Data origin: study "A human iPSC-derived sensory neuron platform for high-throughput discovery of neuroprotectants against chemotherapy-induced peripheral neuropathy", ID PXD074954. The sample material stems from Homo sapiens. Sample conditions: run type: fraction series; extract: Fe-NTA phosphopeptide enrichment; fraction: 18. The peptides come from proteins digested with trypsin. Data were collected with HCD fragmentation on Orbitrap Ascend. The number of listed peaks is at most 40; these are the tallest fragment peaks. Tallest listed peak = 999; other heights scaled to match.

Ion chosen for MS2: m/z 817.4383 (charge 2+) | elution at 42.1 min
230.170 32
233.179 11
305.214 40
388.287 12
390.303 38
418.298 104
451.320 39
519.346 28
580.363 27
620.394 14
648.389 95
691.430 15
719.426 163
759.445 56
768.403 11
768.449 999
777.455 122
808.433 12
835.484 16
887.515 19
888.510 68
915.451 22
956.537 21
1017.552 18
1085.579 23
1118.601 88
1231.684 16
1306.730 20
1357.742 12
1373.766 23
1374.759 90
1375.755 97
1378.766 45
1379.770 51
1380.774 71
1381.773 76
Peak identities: y1 = 451.32, y2 = 580.36, y5 = 915.45, b1 = 418.30, b2 = 519.35, b3 = 648.39, b4 = 719.43, b6 = 887.52, y6-H3PO4 = 888.51, y7-H3PO4 = 1017.55, y8-H3PO4 = 1118.60, b7-H3PO4 = 956.54, b8-H3PO4 = 1085.58, a1 = 390.30, a3 = 620.39, a4 = 691.43, precursor-H3PO4++ = 768.45, precursor-H2O++ = 808.43, intact tag = 305.21
Shortlist:
- (+304.21)-ITEAPAS(+79.97)EK(+304.21), 99%
Modified residues: a TMTpro tag on the N-terminus, phosphorylation on S7 and a TMTpro tag on K9
Mass error: -0.0 ppm
Explained intensity: 71%
Cleavages seen: 7 of 8
Taxon: Homo sapiens
Residues whose order the peaks leave open: P5-A6